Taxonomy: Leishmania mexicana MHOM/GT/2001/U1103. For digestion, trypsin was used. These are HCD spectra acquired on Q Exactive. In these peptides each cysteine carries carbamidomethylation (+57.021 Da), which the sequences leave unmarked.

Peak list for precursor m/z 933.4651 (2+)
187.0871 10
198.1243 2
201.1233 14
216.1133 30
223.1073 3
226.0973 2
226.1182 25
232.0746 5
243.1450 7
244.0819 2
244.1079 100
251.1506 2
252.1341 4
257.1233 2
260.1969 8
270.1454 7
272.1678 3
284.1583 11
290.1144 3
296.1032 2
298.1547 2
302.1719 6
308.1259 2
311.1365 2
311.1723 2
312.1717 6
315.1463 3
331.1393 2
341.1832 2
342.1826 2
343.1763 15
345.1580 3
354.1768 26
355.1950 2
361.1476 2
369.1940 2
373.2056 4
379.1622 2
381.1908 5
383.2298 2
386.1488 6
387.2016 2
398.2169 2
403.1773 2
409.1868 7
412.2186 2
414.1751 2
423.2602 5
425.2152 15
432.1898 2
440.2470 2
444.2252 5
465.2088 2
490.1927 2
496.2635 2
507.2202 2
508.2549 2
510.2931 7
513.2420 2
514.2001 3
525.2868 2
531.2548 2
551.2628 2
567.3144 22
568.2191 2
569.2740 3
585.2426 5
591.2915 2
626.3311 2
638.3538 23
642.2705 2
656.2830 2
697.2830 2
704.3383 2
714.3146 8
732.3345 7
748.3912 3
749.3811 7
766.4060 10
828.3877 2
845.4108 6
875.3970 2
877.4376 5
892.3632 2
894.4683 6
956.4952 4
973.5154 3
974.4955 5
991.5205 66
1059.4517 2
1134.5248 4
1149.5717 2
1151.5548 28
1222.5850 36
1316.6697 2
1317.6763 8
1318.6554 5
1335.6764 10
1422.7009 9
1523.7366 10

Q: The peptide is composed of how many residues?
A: Its length is 17 residues.

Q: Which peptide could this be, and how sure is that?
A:
#1 GWVTSLACPQQAGSYIK (almost certain, 99%)

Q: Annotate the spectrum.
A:
* 198.1243 = int. PQ-28
* 201.1233 = int. VT
* 216.1133 = a2
* 226.0973 = b2-18
* 226.1182 = int. PQ
* 232.0746 = int. AC
* 244.1079 = b2
* 257.1233 = int. QQ
* 260.1969 = y2
* 284.1583 = int. TSL-18
* 290.1144 = int. GSY-18
* 302.1719 = int. TSL
* 308.1259 = int. GSY
* 343.1763 = b3
* 345.1580 = int. LAC
* 354.1768 = int. PQQ
* 369.1940 = int. WVT-18
* 373.2056 = int. TSLA
* 379.1622 = int. AGSY
* 386.1488 = int. CPQ
* 387.2016 = int. WVT
* 423.2602 = y3
* 425.2152 = int. PQQA
* 432.1898 = int. SLAC
* 444.2252 = b4
* 496.2635 = y9(2+)
* 510.2931 = y4
* 513.2420 = b5-18
* 531.2548 = b5
* 567.3144 = y5
* 626.3311 = b6-18
* 638.3538 = y6
* 748.3912 = y7-18
* 749.3811 = y7-17
* 766.4060 = y7
* 875.3970 = b8
* 877.4376 = y8-17
* 894.4683 = y8
* 973.5154 = y9-18
* 974.4955 = y9-17
* 991.5205 = y9
* 1134.5248 = y10-17
* 1151.5548 = y10
* 1222.5850 = y11
* 1317.6763 = y12-18
* 1318.6554 = y12-17
* 1335.6764 = y12
* 1422.7009 = y13
* 1523.7366 = y14